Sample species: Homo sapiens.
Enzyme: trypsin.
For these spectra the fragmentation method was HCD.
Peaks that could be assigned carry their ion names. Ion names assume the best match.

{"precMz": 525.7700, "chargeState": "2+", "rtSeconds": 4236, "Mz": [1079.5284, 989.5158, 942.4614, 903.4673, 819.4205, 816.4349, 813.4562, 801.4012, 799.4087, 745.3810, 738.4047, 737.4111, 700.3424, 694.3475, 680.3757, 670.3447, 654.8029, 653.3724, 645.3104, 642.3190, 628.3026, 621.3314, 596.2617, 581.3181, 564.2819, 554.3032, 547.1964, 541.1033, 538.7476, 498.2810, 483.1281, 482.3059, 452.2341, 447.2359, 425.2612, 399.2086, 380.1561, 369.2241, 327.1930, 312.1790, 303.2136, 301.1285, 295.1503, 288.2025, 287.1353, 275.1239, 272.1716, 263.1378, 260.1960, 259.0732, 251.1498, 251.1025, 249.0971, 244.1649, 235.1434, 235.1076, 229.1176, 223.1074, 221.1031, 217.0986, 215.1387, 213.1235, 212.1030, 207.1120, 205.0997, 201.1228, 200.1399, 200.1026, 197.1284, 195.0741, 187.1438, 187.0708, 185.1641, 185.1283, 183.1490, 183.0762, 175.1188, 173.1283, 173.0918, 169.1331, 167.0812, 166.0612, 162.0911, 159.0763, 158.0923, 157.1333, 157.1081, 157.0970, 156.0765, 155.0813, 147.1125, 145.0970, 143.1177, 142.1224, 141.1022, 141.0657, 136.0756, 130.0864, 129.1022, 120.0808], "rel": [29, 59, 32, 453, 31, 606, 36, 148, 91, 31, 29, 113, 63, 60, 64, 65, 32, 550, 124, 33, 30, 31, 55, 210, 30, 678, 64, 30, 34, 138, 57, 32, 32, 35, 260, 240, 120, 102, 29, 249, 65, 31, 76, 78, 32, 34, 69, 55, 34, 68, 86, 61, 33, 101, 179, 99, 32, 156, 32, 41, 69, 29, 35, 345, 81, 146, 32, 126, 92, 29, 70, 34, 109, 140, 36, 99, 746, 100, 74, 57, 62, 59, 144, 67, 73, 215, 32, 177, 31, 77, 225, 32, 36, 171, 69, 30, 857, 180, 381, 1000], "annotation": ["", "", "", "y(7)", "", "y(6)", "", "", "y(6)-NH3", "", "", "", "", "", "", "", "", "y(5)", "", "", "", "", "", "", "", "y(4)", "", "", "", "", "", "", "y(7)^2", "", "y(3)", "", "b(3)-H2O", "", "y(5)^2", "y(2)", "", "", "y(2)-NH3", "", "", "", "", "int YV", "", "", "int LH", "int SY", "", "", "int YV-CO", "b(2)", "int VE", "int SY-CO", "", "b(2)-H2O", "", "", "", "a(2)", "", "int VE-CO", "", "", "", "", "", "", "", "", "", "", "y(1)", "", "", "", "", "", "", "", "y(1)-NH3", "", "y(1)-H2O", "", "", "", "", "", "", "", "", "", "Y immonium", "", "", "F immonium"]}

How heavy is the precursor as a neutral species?
1049.525 Da; that is (m/z − 1.00728) times 2.

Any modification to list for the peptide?
No, none.

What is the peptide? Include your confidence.
  FSYVELHR - 99%

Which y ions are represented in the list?
y1, y2, y3, y4, y5, y6 and y7.

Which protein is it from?
Mitochondrial glutathione transporter SLC25A40 (SLC25A40, Q8TBP6), residues 174 to 181.

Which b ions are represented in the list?
b2.

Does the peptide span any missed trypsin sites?
None.